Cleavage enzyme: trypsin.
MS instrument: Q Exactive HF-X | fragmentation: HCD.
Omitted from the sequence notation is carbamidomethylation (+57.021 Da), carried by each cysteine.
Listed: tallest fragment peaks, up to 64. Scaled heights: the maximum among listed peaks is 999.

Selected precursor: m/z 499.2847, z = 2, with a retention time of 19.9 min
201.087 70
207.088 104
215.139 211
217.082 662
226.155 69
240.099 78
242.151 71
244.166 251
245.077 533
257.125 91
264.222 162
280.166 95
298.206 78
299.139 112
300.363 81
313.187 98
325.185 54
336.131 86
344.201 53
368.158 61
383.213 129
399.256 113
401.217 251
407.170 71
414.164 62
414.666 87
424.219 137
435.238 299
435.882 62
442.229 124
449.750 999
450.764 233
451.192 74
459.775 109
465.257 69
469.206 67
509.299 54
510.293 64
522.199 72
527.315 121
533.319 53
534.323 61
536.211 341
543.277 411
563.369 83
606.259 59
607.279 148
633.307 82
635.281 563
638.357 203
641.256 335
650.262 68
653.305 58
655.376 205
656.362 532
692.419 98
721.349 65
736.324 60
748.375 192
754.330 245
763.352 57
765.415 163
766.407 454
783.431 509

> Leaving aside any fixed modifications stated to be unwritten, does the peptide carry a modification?
Yes, it has a SILAC label on K8.

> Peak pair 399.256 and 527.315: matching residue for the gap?
For a gap of 128.059, the match is glutamine (Q), with residue mass 128.059.

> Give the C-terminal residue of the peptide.
Lysine (K)

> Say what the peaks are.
{"y2": 298.21, "y3": 399.26, "y4": 527.32, "y5": 655.38, "y6": 783.43, "b2": 215.14, "y4-H2O": 509.30, "y4-NH3": 510.29, "y6-H2O": 765.42, "y6-NH3": 766.41, "y6-H2O++": 383.21, "b3-H2O": 325.19}

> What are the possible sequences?
TLQQQTFK[Label:2H(4)], 0.99

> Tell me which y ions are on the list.
y2, y3, y4, y5 and y6.